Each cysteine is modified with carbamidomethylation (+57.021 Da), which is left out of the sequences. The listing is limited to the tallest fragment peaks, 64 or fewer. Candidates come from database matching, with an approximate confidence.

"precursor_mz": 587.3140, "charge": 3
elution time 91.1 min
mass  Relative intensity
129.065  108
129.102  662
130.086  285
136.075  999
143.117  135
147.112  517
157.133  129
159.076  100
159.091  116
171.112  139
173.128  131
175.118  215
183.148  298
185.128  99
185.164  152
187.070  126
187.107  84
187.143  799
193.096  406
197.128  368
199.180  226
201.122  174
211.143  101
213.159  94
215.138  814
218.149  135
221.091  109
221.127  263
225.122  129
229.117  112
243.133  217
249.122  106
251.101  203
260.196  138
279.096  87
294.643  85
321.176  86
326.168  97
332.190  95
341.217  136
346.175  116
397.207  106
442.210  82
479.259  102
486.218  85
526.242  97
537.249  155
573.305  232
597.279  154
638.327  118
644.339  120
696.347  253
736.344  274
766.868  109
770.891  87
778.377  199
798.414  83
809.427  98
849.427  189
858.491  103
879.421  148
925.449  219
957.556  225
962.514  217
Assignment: ICSVQPILLAQSESSK [high, 90%]
Modified residues: only the fixed ones; Molecular formula: C75H130N20O26S; Monoisotopic mass: 1758.9186 Da; Cleavages seen: 6 of 15; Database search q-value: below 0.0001; Protein's organism: Sparus aurata
Peak identities:
mz,ion
147.112,y1 +K
321.176,y3 +SS
537.249,y5 +SE
736.344,y7 +AQ
849.427,y8 +L
962.514,y9 +L
798.414,b7
129.102,y1-H2O
130.086,y1-NH3
442.210,b4-H2O

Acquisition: Species of origin: Sparus aurata. The sample: material: skin mucus; treatment: hypoxia. The protein sample was treated with trypsin for digestion. The data come from Q Exactive.